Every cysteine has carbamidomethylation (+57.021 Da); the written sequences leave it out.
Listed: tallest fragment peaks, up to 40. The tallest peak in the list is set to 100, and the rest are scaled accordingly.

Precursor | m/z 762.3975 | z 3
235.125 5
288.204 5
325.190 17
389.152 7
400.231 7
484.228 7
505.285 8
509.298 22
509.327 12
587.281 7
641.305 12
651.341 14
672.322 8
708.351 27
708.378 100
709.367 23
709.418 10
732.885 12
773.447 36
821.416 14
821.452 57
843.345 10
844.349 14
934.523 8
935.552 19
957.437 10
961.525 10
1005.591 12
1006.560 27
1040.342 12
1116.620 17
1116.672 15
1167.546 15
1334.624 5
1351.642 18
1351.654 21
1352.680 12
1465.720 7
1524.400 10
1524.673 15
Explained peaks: 288.204 = y2; 651.341 = y5; 708.378 = y6; 821.452 = y7; 934.523 = y8; 1005.591 = y9; 1351.654 = b13; 1116.620 = y10-H2O; 1334.624 = b13-NH3; 325.190 = int. PLN
Shortlist: {"IAPLNPSESNQEALLGFSEIR": "90%"}
PTMs: none
Chemical formula: C100H161N27O34
Theoretical neutral mass: 2284.1699 Da
Mass error: +0.3 ppm
Explained intensity: 38%
Backbone bonds with an ion: 6 of 20
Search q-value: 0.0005
Measured neutral mass: 2284.171 Da

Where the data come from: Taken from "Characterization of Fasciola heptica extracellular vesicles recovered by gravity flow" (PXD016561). The sample comes from Fasciola hepatica. Peptides were generated by digestion with trypsin.